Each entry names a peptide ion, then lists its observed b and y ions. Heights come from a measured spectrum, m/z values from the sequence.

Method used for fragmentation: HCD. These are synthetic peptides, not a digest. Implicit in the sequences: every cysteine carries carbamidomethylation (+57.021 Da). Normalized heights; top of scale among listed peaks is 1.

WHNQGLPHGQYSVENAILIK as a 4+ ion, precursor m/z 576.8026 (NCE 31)
Ion at 578.276, int. 1.00 <b10 2+>
Ion at 147.113, int. 0.94 <y1>
Ion at 800.488, int. 0.85 <y7>
Ion at 671.445, int. 0.83 <y6>
Ion at 324.146, int. 0.74 <b2>
Ion at 703.323, int. 0.65 <b12 2+>
Ion at 373.281, int. 0.62 <y3>
Ion at 736.353, int. 0.57 <b6>
Ion at 260.197, int. 0.51 <y2>
Ion at 659.807, int. 0.49 <b11 2+>
Ion at 486.365, int. 0.41 <y4>
Ion at 817.379, int. 0.34 <b14 2+>
Ion at 557.402, int. 0.29 <y5>
Ion at 623.268, int. 0.14 <b5>
Ion at 899.556, int. 0.12 <y8>
Ion at 970.464, int. 0.11 <b8>
Ion at 514.246, int. 0.10 <b9 2+>
Ion at 566.247, int. 0.10 <b4>
Ion at 874.400, int. 0.10 <b15 2+>
Ion at 583.269, int. 0.08 <b15 3+>
Ion at 187.144, int. 0.06 <y3 2+>

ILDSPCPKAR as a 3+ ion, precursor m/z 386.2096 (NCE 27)
Ion at 364.697, int. 1.00 <y6 2+>
Ion at 408.213, int. 0.57 <y7 2+>
Ion at 471.304, int. 0.57 <y4>
Ion at 465.727, int. 0.53 <y8 2+>
Ion at 728.387, int. 0.36 <y6>
Ion at 522.269, int. 0.34 <y9 2+>
Ion at 175.119, int. 0.20 <y1>
Ion at 631.334, int. 0.15 <y5>
Ion at 227.175, int. 0.09 <b2>
Ion at 316.171, int. 0.08 <y5 2+>
Ion at 815.419, int. 0.08 <y7>
Ion at 930.446, int. 0.04 <y8>
Ion at 246.156, int. 0.03 <y2>
Ion at 374.251, int. 0.02 <y3>
Ion at 342.202, int. 0.01 <b3>

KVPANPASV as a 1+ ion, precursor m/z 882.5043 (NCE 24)
Ion at 655.341, int. 1.00 <y7>
Ion at 510.303, int. 0.15 <b5>
Ion at 765.425, int. 0.14 <b8>
Ion at 754.409, int. 0.10 <y8>
Ion at 678.393, int. 0.09 <b7>
Ion at 373.208, int. 0.07 <y4>
Ion at 487.251, int. 0.04 <y5>

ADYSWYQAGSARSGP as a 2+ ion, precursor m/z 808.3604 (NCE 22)
Ion at 631.316, int. 1.00 <y7>
Ion at 993.475, int. 1.00 <y10>
Ion at 702.353, int. 0.86 <y8>
Ion at 830.411, int. 0.81 <y9>
Ion at 786.309, int. 0.28 <b6>
Ion at 416.225, int. 0.27 <y4>
Ion at 985.405, int. 0.27 <b8>
Ion at 623.246, int. 0.27 <b5>
Ion at 437.167, int. 0.26 <b4>
Ion at 715.328, int. 0.26 <y13 2+>
Ion at 1179.554, int. 0.25 <y11>
Ion at 574.294, int. 0.25 <y6>
Ion at 487.262, int. 0.23 <y5>
Ion at 914.368, int. 0.20 <b7>
Ion at 260.124, int. 0.19 <y3>
Ion at 116.071, int. 0.18 <y1>
Ion at 750.829, int. 0.18 <b14 2+>
Ion at 350.135, int. 0.17 <b3>
Ion at 590.281, int. 0.15 <y11 2+>
Ion at 633.797, int. 0.13 <y12 2+>
Ion at 1356.597, int. 0.13 <b12>
Ion at 1266.586, int. 0.13 <y12>
Ion at 173.092, int. 0.10 <y2>
Ion at 722.318, int. 0.08 <b13 2+>
Ion at 678.802, int. 0.08 <b12 2+>
Ion at 1042.427, int. 0.07 <b9>
Ion at 1129.458, int. 0.06 <b10>
Ion at 1500.650, int. 0.05 <b14>
Ion at 1200.496, int. 0.04 <b11>
Ion at 1443.629, int. 0.04 <b13>
Ion at 497.241, int. 0.02 <y10 2+>
Ion at 187.071, int. 0.02 <b2>
Ion at 772.842, int. 0.02 <y14 2+>
Ion at 1429.650, int. 0.01 <y13>

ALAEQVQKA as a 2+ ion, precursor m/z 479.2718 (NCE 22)
Ion at 773.415, int. 1.00 <y7>
Ion at 185.128, int. 0.50 <b2>
Ion at 218.150, int. 0.24 <y2>
Ion at 702.378, int. 0.23 <y6>
Ion at 740.394, int. 0.19 <b7>
Ion at 387.211, int. 0.15 <y7 2+>
Ion at 573.336, int. 0.13 <y5>
Ion at 256.166, int. 0.13 <b3>
Ion at 443.753, int. 0.11 <y8 2+>
Ion at 434.748, int. 0.11 <b8 2+>
Ion at 612.335, int. 0.11 <b6>
Ion at 346.208, int. 0.09 <y3>
Ion at 445.277, int. 0.08 <y4>
Ion at 513.267, int. 0.07 <b5>
Ion at 385.208, int. 0.06 <b4>
Ion at 886.499, int. 0.02 <y8>
Ion at 351.693, int. 0.01 <y6 2+>
Ion at 287.171, int. 0.01 <y5 2+>
Ion at 868.489, int. 0.01 <b8>

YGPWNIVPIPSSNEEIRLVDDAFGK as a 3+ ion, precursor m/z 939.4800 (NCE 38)
Ion at 888.942, int. 1.00 <y16 2+>
Ion at 204.134, int. 0.49 <y2>
Ion at 1776.876, int. 0.29 <y16>
Ion at 351.203, int. 0.29 <y3>
Ion at 422.240, int. 0.26 <y4>
Ion at 537.267, int. 0.21 <y5>
Ion at 147.113, int. 0.17 <y1>
Ion at 1133.631, int. 0.11 <y10>
Ion at 652.294, int. 0.11 <y6>
Ion at 504.224, int. 0.10 <b4>
Ion at 840.415, int. 0.10 <y15 2+>
Ion at 1679.823, int. 0.07 <y15>
Ion at 618.267, int. 0.07 <b5>
Ion at 796.899, int. 0.07 <y14 2+>
Ion at 731.351, int. 0.06 <b6>
Ion at 318.145, int. 0.06 <b3>
Ion at 994.010, int. 0.06 <y18 2+>

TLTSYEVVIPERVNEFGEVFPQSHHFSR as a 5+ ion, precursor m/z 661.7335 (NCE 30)
Ion at 498.244, int. 1.00 <y8 2+>
Ion at 767.038, int. 0.88 <y19 3+>
Ion at 995.481, int. 0.82 <y8>
Ion at 571.778, int. 0.36 <y9 2+>
Ion at 770.369, int. 0.21 <y6>
Ion at 546.278, int. 0.19 <y4>
Ion at 215.139, int. 0.18 <b2>
Ion at 794.393, int. 0.18 <b7>
Ion at 804.733, int. 0.17 <y20 3+>
Ion at 695.325, int. 0.16 <b6>
Ion at 714.344, int. 0.16 <y12 2+>
Ion at 1142.549, int. 0.15 <y9>
Ion at 409.219, int. 0.12 <y3>
Ion at 898.428, int. 0.12 <y7>
Ion at 621.312, int. 0.11 <y10 2+>
Ion at 683.337, int. 0.11 <y5>
Ion at 175.119, int. 0.10 <y1>
Ion at 893.461, int. 0.08 <b8>
Ion at 837.756, int. 0.07 <y21 3+>
Ion at 1150.054, int. 0.07 <y19 2+>
Ion at 262.151, int. 0.06 <y2>
Ion at 566.282, int. 0.04 <b5>
Ion at 342.172, int. 0.04 <y5 2+>
Ion at 1241.617, int. 0.04 <y10>
Ion at 316.187, int. 0.04 <b3>
Ion at 449.718, int. 0.03 <y7 2+>
Ion at 685.834, int. 0.03 <y11 2+>
Ion at 870.779, int. 0.03 <y22 3+>
Ion at 381.521, int. 0.02 <y9 3+>
Ion at 385.688, int. 0.02 <y6 2+>
Ion at 734.687, int. 0.02 <y18 3+>
Ion at 332.498, int. 0.02 <y8 3+>
Ion at 273.643, int. 0.02 <y4 2+>
Ion at 691.673, int. 0.02 <y17 3+>
Ion at 403.219, int. 0.02 <b4>